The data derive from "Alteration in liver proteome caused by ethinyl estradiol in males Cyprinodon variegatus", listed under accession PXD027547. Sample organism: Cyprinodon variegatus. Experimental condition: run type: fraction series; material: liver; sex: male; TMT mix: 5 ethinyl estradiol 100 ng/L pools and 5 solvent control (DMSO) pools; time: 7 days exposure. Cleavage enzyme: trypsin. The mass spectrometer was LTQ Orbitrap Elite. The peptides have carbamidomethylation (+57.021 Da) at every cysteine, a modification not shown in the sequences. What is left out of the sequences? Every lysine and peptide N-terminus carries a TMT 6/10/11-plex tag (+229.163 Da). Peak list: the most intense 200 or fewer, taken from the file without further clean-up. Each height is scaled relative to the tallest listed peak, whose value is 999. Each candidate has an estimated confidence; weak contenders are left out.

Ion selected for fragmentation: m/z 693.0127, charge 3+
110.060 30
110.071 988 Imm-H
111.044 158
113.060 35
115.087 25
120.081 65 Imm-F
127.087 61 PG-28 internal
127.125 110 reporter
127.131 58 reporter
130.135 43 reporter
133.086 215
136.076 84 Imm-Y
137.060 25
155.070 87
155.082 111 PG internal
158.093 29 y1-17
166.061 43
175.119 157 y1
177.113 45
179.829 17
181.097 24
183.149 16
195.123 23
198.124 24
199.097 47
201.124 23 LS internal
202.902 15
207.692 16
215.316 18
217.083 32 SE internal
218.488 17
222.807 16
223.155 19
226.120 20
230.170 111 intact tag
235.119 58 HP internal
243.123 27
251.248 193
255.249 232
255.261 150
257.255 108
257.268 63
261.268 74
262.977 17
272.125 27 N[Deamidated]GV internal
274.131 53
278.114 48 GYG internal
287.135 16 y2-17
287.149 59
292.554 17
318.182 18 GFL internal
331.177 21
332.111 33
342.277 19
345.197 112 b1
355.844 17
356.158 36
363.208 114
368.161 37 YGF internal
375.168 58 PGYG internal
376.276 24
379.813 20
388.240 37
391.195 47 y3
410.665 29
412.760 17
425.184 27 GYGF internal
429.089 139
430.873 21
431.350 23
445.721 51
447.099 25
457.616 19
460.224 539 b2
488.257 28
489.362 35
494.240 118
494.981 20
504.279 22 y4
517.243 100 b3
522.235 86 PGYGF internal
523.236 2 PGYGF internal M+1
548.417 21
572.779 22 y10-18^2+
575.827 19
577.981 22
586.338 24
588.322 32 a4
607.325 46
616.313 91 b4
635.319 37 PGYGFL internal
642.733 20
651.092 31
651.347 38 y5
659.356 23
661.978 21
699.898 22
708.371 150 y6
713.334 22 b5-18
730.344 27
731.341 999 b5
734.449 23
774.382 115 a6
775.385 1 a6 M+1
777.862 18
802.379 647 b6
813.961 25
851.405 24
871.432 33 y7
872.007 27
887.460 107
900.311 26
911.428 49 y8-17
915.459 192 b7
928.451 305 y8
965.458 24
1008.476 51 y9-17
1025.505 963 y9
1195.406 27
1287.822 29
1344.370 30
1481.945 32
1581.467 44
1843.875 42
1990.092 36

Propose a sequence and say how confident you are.
DN[Deamidated]GVDAIHPGYGFLSER
ID confidence: 99%
Alternative assignments: none